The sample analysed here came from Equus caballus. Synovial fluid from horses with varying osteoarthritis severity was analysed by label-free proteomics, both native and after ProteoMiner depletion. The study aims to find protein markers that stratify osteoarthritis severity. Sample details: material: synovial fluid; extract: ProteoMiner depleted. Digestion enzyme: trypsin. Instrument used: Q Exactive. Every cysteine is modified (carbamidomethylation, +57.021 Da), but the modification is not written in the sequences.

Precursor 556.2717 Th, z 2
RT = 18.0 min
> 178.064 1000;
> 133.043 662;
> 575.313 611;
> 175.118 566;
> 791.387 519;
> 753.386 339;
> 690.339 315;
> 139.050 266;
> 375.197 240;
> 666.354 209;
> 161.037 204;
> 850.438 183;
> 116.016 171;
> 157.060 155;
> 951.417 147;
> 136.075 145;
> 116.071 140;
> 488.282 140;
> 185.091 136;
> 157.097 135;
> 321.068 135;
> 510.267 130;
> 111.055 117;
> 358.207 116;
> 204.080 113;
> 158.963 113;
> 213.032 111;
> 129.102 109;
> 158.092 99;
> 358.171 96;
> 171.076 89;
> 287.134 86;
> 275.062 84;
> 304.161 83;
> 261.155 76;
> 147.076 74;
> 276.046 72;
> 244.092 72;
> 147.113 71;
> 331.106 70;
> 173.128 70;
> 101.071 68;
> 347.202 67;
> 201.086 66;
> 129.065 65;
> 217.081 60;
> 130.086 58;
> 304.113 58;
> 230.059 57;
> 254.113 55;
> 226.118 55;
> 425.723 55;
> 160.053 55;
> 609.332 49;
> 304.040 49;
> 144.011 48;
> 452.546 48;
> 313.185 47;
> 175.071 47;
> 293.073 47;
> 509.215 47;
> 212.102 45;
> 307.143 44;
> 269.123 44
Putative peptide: SSSPSGVYATR (99%)
Modified residues: none
Error: -1.5 ppm
Organism: Equus caballus
Precursor neutral mass: 1110.529 Da
Peak assignments: y1 (175.118), y3 (347.202), y4 (510.267), y5 (609.332), y6 (666.354), y7 (753.386), y8 (850.438), y8²⁺ (425.723), b2 (175.071), y1-NH3 (158.092), b2-H2O (157.060), b3-H2O (244.092), a2 (147.076), immonium Y (136.075)